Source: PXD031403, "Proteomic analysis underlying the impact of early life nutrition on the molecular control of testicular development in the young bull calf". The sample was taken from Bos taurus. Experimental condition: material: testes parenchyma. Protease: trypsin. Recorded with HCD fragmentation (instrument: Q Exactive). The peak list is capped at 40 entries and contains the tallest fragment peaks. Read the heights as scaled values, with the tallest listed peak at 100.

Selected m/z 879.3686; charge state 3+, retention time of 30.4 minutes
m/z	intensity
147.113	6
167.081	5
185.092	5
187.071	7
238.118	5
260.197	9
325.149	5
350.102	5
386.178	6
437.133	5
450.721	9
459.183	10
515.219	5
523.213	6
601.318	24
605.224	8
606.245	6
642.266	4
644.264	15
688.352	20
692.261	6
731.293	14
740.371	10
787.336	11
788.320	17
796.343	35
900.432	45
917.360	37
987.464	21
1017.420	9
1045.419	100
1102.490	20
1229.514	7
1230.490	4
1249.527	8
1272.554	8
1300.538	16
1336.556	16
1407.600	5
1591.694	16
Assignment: RGGDEESGEQPSASM(+15.99)DSPDSPDELK (near certain, 99%)
Elemental formula: C103H162N30O49S
Precursor error: +0.5 ppm
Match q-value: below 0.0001
From protein: A-kinase anchoring protein 12 (AKAP12, A0A3Q1MSB2)
Observed mass: 2635.084 Da
Order taken from the database: R1-D4, P11-S12, P18-D19, P21-E23
Annotation:
b10	1045.419
y8	900.432
b9	917.360
y15^2+	796.343
y5	601.318
y9	987.464
y10	1102.490
y6	688.352
b8	788.320
y15	1591.694
y12	1336.556
b13	1300.538
b6	644.264
b7	731.293
y15-18^2+	787.336
b9^2+	459.183
a10	1017.420
y2	260.197
y8^2+	450.721
internal-PSASM(+15.99)D	605.224
a13	1272.554
y11	1249.527
b12	1229.514
internal-GE	187.071
y1	147.113
b12-18^2+	606.245
b10^2+	523.213
b4	386.178
internal-PS	185.092
internal-SM(+15.99)D	350.102
internal-PS-18	167.081
b5	515.219
y13	1407.600
internal-SM(+15.99)DS	437.133
b13-17^2+	642.266